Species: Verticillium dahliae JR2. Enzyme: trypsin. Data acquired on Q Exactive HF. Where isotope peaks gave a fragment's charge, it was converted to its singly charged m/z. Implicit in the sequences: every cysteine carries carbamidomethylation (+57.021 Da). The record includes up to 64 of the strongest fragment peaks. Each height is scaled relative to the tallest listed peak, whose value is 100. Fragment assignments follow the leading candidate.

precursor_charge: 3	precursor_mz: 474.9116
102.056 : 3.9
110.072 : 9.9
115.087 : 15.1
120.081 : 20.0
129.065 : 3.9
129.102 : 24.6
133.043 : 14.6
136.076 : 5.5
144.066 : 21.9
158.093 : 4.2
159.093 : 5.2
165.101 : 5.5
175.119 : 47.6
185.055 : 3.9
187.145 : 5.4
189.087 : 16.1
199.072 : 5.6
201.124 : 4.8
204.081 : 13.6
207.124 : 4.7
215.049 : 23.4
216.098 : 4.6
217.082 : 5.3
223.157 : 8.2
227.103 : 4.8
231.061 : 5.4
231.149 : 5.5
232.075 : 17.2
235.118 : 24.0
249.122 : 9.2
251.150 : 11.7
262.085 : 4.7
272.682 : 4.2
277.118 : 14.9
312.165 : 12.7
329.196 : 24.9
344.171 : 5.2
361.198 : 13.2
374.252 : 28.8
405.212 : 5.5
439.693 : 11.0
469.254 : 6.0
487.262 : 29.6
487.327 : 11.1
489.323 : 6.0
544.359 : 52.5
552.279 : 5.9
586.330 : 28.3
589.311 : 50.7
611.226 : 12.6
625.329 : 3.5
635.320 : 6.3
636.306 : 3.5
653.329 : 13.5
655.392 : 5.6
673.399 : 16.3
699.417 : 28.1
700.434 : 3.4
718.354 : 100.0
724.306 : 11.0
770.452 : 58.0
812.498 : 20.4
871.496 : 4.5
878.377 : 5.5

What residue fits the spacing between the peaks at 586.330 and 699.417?
The peaks are 113.087 apart, matching leucine or isoleucine (L/I) with residue mass 113.084.

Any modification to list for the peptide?
No, there is none to report.

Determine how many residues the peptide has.
13 amino acid residues.

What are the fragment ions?
175.119 = y_1 +R, 329.196 = y_3 +PG, 165.101 = y_3²⁺, 487.262 = y_5 +GT, 586.330 = y_6 +V, 699.417 = y_7 +I, 812.498 = y_8 +I, 217.082 = b_2 +DT, 611.226 = b_5 +CPH, 724.306 = b_6 +I, 158.093 = y_1-NH3, 312.165 = y_3-NH3, 469.254 = y_5-H2O, 199.072 = b_2-H2O, 189.087 = a_2, 110.072 = Imm-H, 133.043 = Imm-C(cam)

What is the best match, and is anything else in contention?
DTCPHIIVGTPGR, probability 99%

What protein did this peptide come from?
RNA helicase (VDGE_30105, A0A444S4K6), residues 255 to 267; it is shared, with other genes numbering 1.

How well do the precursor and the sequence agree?
Error +3.1 ppm vs. calculated m/z 474.9101.

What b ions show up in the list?
b2, b5 and b6.

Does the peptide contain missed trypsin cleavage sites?
No missed cleavages.